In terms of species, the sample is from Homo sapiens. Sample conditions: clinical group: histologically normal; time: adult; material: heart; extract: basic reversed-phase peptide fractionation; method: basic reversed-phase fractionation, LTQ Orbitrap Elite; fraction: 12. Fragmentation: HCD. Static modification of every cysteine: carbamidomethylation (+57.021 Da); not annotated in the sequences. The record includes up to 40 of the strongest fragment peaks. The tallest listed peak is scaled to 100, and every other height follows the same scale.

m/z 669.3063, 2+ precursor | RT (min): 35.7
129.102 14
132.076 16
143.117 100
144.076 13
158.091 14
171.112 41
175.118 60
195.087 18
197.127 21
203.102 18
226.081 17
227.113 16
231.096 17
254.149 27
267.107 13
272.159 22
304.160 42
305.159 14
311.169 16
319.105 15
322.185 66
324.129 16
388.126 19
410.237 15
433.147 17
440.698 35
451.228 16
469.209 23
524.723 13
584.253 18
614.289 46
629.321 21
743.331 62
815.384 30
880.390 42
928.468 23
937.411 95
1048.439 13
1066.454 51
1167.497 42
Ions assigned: {"175.118": "y1 +R", "322.185": "y2 +F", "451.228": "y3 +E", "614.289": "y4 +Y", "743.331": "y5 +E", "880.390": "y6 +H", "440.698": "y6 2+", "937.411": "y7 +G", "469.209": "y7 2+", "1066.454": "y8 +E", "1167.497": "y9 +T", "584.253": "y9 2+", "171.112": "b2 +GL", "272.159": "b3 +T", "158.091": "y1-NH3", "305.159": "y2-NH3", "1048.439": "y8-H2O", "524.723": "y8-H2O 2+", "254.149": "b3-H2O", "143.117": "a2", "195.087": "int GH", "203.102": "int TE-CO", "231.096": "int TE", "267.107": "int HE", "324.129": "int EGH"}
Likeliest peptide: GLTEGHEYEFR
Estimated probability: 99%
Monoisotopic mass: 1336.6048 Da
Share of listed intensity explained: 75%
Cleavages seen: 9 of 10
Protein: Titin (TTN, Q8WZ42)
Organism: Homo sapiens
Observed mass: 1336.598 Da
Residues whose order the peaks leave open: G1-L2